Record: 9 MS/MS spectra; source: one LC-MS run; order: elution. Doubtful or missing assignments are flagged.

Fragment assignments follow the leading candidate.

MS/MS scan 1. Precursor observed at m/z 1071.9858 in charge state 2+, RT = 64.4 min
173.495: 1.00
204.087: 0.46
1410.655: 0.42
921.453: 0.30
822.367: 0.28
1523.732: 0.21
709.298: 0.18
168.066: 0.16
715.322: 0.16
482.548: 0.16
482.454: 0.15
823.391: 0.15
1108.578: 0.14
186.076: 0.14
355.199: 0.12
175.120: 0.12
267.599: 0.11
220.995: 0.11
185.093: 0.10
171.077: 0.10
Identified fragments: 175.120 is y1 | 709.298 is y6 | 822.367 is y7 | 921.453 is y8 | 1410.655 is y13 | 1523.732 is y14 | 715.322 is b6-H2O
Peptide call: EM[Oxidation]QSQISDTSVVLSMDNSR (prob. 90%)
Modified residues: oxidation on M2

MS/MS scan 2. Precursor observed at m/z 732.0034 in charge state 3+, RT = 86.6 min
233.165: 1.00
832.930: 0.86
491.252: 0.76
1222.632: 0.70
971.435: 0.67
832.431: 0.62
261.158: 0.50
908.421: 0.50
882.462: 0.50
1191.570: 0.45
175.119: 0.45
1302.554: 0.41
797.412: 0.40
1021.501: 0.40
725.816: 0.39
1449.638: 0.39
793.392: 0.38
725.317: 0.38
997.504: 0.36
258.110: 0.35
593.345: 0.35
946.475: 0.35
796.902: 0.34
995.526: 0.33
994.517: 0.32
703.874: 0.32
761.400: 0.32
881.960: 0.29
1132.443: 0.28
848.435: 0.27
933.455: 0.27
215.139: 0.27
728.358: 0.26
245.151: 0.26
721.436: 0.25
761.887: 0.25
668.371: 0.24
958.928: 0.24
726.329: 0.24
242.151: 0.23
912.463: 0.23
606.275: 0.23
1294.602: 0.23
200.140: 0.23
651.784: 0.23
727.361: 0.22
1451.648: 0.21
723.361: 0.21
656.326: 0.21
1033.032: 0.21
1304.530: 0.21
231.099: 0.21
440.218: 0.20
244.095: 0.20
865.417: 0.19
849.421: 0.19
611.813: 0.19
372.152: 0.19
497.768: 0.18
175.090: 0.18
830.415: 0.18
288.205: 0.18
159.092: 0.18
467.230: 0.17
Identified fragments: 606.275 is y5 | 971.435 is y8 | 1132.443 is y9 | 1302.554 is y11 | 651.784 is y11 2+ | 1449.638 is y12 | 725.317 is y12 2+ | 261.158 is b2 | 728.358 is b6-NH3 | 958.928 is b16-NH3 2+ | 233.165 is a2 | 726.329 is p-NH3 3+ | 372.152 is int. QEN | 725.816 is y12 2+ M+1
Peptide call: FIQENIFGIC[Carboxymethyl]PHMTEDNK (prob. 90%)
Modified residues: carboxymethylation on C10

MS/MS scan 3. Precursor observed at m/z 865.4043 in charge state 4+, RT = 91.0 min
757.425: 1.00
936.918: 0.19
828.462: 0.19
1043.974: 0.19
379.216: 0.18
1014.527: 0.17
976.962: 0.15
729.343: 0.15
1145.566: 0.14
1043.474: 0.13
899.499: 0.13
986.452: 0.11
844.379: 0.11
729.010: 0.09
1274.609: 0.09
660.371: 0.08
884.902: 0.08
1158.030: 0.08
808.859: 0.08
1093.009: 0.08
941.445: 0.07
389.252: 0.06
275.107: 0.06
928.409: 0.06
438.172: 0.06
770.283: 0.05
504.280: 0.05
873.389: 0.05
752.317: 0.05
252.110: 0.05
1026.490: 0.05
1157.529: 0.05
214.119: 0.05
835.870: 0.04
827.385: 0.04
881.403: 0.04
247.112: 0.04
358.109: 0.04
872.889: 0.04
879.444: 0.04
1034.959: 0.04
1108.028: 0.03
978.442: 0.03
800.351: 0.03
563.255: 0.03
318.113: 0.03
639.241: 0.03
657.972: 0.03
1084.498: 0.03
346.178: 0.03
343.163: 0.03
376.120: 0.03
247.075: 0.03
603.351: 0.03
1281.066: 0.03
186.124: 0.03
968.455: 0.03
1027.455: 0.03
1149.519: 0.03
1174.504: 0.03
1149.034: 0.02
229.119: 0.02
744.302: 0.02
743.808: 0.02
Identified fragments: 389.252 is y3 | 504.280 is y4 | 603.351 is y5 | 660.371 is y6 | 757.425 is y7 | 379.216 is y7 2+ | 828.462 is y8 | 899.499 is y9 | 1014.527 is y10 | 1145.566 is y11 | 1274.609 is y12 | 252.110 is b2 | 639.241 is b5 | 770.283 is b6 | 752.317 is b12 2+ | 808.859 is b13 2+ | 844.379 is b14 2+ | 563.255 is b14 3+ | 872.889 is b15 2+ | 936.918 is b16 2+ | 986.452 is b17 2+ | 657.972 is b17 3+ | 1043.474 is b18 2+ | 1093.009 is b19 2+ | 729.010 is b19 3+ | 1157.529 is b20 2+ | 186.124 is y3-H2O 2+ | 743.808 is b12-NH3 2+ | 800.351 is b13-NH3 2+ | 835.870 is b14-NH3 2+ | 928.409 is b16-NH3 2+ | 1034.959 is b18-NH3 2+ | 1084.498 is b19-NH3 2+ | 214.119 is int. VN | 229.119 is int. VE | 247.075 is int. MD | 318.113 is int. MDA | 343.163 is int. NVE | 358.109 is int. EMD-H2O | 376.120 is int. EMD | 729.343 is b19 3+ M+1 | 873.389 is b15 2+ M+1 | 1043.974 is b18 2+ M+1 | 1158.030 is b20 2+ M+1
Peptide call: NHEEEMKEFSNQLAGQVNVEMDAAPGVDLTR (prob. 99%)
Modified residues: none | Taxon: Sus scrofa

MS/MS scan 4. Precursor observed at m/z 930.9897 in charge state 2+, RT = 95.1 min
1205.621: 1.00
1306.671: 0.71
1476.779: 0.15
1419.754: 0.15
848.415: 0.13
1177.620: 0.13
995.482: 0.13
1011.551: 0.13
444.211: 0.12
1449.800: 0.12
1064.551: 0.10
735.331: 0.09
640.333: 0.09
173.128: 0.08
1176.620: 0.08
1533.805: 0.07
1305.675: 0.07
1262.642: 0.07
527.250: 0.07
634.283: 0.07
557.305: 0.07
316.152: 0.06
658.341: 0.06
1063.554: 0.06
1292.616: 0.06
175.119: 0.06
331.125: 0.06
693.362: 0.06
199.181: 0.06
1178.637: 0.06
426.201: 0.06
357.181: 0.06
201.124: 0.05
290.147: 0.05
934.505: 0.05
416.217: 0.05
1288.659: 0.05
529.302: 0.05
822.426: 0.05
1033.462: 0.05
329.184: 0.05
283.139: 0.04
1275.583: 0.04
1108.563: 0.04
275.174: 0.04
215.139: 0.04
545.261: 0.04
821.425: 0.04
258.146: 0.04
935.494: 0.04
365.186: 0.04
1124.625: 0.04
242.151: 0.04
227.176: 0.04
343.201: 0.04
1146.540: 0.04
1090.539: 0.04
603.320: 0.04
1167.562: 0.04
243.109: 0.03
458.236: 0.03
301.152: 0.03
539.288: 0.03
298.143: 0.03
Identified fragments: 365.186 is y3 | 693.362 is y6 | 821.425 is y7 | 934.505 is y8 | 1063.554 is y9 | 1305.675 is y11 | 201.124 is b2 | 329.184 is b3 | 1288.659 is y11-NH3 | 822.426 is y14-NH3 2+ | 426.201 is b4-NH3 | 539.288 is b5-NH3 | 173.128 is a2
Peptide call: TVQNLEIELQSQLSMK (prob. 90%)
Modified residues: none
Apparently also in the isolation window: LSDAGITPLFLTSQEDR, charge 2, m/z 931.98; its peaks: 175.119 is y1 | 290.147 is y2 | 316.152 is b3 | 444.211 is b5 | 634.283 is y5 | 658.341 is b7 | 735.331 is y6 | 848.415 is y7 | 995.482 is y8 | 1108.563 is y9 | 1205.621 is y10 | 1306.671 is y11 | 1419.754 is y12 | 1476.779 is y13

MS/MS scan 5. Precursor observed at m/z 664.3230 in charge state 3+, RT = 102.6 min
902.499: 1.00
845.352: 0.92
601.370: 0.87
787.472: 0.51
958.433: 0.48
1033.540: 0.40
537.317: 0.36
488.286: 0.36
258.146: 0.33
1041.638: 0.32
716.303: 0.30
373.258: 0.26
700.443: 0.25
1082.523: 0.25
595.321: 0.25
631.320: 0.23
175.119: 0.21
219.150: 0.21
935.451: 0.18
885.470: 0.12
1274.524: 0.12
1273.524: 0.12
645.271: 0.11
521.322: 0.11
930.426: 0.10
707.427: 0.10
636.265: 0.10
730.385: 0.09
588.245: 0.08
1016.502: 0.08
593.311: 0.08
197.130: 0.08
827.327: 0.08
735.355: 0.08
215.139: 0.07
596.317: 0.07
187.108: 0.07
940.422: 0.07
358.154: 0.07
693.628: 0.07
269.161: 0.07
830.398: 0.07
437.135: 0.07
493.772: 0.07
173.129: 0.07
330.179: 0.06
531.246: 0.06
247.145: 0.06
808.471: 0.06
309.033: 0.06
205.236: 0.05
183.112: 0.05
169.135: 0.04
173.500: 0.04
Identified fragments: 175.119 is y1 | 373.258 is y3 | 488.286 is y4 | 601.370 is y5 | 700.443 is y6 | 787.472 is y7 | 902.499 is y8 | 1033.540 is y9 | 358.154 is b3 | 588.245 is b5 | 645.271 is b6 | 716.303 is b7 | 845.352 is b8 | 958.433 is b9 | 885.470 is y8-NH3 | 940.422 is b9-H2O | 1273.524 is b12-H2O | 187.108 is int. SV | 1274.524 is b12-H2O M+1
Peptide call: GHYTEGAELMDSVLDVVR (prob. 99%)
Modified residues: none

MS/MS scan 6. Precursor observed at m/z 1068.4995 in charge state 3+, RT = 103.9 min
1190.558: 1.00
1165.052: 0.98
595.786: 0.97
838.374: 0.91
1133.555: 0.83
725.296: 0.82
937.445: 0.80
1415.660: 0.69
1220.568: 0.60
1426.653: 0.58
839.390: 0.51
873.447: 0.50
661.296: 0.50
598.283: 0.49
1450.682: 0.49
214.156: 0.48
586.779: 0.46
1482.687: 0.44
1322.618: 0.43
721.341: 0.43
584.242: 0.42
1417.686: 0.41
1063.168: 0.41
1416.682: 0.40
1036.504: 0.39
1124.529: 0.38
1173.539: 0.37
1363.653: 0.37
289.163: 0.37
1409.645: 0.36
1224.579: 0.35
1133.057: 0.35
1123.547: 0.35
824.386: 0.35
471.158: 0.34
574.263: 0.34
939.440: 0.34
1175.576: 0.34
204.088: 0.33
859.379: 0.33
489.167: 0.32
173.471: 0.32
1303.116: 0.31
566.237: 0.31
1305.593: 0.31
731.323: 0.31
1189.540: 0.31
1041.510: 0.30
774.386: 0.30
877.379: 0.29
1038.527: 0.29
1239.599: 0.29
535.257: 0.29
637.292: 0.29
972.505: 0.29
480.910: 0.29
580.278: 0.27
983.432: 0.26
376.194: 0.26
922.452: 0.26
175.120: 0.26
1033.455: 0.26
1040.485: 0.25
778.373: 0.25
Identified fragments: 175.120 is y1 | 376.194 is y3 | 725.296 is y6 | 838.374 is y7 | 937.445 is y8 | 1036.504 is y9 | 1123.547 is y10 | 1224.579 is y11 | 1426.653 is y13 | 1190.558 is b9 | 595.786 is b9 2+ | 661.296 is b10 2+ | 873.447 is y8-CH4SO | 972.505 is y9-CH4SO | 1409.645 is y13-NH3 | 1173.539 is b9-NH3 | 586.779 is b9-H2O 2+ | 214.156 is a2
Peptide call: QLYEEEIREMQSQISDTSVVLSM[Oxidation]DNSR (prob. 90%)
Modified residues: oxidation on M23

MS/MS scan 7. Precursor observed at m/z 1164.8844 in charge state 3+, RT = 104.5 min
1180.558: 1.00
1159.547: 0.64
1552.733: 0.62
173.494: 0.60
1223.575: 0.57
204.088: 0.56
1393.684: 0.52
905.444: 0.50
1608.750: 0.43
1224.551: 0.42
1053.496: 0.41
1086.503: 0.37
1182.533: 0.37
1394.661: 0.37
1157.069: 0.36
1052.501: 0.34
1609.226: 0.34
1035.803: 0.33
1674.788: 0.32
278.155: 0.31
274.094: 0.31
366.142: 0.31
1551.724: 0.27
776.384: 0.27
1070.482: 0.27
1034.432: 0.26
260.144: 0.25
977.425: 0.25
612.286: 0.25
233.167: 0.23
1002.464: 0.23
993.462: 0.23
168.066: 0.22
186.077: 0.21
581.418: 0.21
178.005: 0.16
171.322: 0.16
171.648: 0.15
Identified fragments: 278.155 is y2 | 1086.503 is y9 | 1223.575 is y10 | 612.286 is y10 2+ | 1393.684 is y12 | 1551.724 is y14 | 776.384 is y14 2+ | 1157.069 is y21 2+ | 1052.501 is b8 | 1180.558 is b9 | 260.144 is y2-H2O | 1070.482 is b19-NH3 2+ | 1053.496 is b8 M+1
Peptide call: FRC[Carboxymethyl]PETLFQPSFIGMESAGIHETTYNSIMK (prob. 60%)

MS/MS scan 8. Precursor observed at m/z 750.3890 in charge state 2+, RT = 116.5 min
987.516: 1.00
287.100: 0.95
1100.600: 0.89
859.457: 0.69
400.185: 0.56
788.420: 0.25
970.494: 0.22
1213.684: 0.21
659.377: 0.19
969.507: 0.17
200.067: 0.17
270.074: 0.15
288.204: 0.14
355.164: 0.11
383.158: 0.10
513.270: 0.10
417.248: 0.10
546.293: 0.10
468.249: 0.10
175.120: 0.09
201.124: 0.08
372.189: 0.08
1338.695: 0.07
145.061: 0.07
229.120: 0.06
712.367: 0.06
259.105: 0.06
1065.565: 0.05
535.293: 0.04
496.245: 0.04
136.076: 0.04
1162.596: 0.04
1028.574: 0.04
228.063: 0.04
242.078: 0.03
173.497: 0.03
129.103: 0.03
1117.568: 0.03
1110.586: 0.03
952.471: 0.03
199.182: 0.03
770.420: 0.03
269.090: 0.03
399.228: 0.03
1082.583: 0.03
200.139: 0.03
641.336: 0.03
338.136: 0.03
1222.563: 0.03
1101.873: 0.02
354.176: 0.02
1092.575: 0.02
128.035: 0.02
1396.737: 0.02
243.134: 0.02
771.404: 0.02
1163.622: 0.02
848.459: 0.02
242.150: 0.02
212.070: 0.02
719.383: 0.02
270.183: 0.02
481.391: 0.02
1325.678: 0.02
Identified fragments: no assignments
Peptide call: unidentified

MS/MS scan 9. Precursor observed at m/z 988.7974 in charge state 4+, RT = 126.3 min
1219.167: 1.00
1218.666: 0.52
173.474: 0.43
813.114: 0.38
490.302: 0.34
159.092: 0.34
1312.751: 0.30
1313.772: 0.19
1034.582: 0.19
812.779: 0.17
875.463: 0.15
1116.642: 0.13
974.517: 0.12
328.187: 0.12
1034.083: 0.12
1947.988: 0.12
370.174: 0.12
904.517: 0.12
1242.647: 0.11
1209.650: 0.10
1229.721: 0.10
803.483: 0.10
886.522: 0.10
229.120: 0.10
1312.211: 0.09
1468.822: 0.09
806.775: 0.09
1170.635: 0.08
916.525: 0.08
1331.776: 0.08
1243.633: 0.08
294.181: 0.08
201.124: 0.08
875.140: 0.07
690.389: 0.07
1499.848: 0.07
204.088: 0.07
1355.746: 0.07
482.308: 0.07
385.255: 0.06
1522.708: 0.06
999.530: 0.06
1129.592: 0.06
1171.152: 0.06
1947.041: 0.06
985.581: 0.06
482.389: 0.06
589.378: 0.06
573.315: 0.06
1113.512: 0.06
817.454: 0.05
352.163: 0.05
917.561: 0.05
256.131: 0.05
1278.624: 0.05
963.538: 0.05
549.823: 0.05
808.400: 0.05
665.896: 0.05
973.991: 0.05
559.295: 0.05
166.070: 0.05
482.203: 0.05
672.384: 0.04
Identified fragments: 294.181 is y2 | 490.302 is y4 | 589.378 is y5 | 904.517 is y8 | 1242.647 is y11 | 1355.746 is y12 | 1468.822 is y13 | 1034.083 is y19 2+ | 1218.666 is y23 2+ | 812.779 is y23 3+ | 229.120 is b2 | 328.187 is b3 | 817.454 is b8 | 916.525 is b9 | 1116.642 is b11 | 1229.721 is b12 | 665.896 is b13 2+ | 1209.650 is y23-H2O 2+ | 549.823 is b11-H2O 2+ | 1312.751 is b13-H2O | 201.124 is a2 | 256.131 is int. PGT | 370.174 is int. PGTN | 159.092 is W immonium | 813.114 is y23 3+ M+1 | 1034.582 is y19 2+ M+1 | 1219.167 is y23 2+ M+1
Peptide call: VEVVPGHVVTVLTWPGTNPTLSSILLNSHTDVVPVFK (prob. 90%)
Modified residues: none

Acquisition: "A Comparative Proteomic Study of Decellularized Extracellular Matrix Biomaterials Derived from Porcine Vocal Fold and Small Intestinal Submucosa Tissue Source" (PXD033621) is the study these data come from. The analysed material came from Sus scrofa. Sample details: material: vocal fold; treatment: decellularized. The proteins had been digested by trypsin. Instrument = Orbitrap Fusion.